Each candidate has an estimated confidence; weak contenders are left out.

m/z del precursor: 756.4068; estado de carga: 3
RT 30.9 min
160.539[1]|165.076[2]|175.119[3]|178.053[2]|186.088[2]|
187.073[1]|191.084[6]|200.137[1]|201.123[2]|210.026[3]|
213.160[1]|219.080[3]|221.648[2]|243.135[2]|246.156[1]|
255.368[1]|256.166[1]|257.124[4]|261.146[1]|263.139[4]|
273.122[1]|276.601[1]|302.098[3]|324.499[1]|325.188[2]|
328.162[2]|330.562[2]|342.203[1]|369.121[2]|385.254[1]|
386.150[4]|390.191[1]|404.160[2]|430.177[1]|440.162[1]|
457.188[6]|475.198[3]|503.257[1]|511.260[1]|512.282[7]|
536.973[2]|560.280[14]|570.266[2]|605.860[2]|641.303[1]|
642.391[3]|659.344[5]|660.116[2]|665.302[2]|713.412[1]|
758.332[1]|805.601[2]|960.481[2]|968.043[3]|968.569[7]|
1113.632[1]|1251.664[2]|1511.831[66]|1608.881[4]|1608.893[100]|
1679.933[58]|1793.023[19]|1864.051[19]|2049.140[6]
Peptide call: SMGGAAIAPPTSLVEKDKELPR (0.99)
Modified residues: none; Formula: C98H167N27O32S; Theoretical neutral mass: 2266.1991 Da; Precursor error: -0.2 ppm; Explained intensity: 77%; Neutral mass: 2266.199 Da; Stretches of unproven order: S1-M2, P10-L13, V14-D17, K18-E19, L20-P21
Fragment assignments:
mz,ion
1608.893,y_14+
1511.831,y_13+
1679.933,y_15+
1793.023,y_16+
1864.051,y_17+
457.188,b_6-H2O+
191.084,a_2+
2049.140,y_20+
257.124,int. GGAA
386.150,b_5-H2O+
475.198,b_6+
642.391,y_5+
219.080,b_2+
175.119,y_1+
968.043,y_18++
201.123,int. SL
243.135,int. EL
186.088,int. GGA
570.266,b_7-H2O+
404.160,b_5+
256.166,int. AAI
1113.632,y_9+
641.303,b_8-H2O+
213.160,int. LV
385.254,y_3+
342.203,int. LVE

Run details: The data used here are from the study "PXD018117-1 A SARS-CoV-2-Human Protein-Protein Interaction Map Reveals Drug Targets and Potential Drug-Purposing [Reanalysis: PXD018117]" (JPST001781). Proteins were subjected to digestion with trypsin. Analysis was carried out on Q Exactive Plus.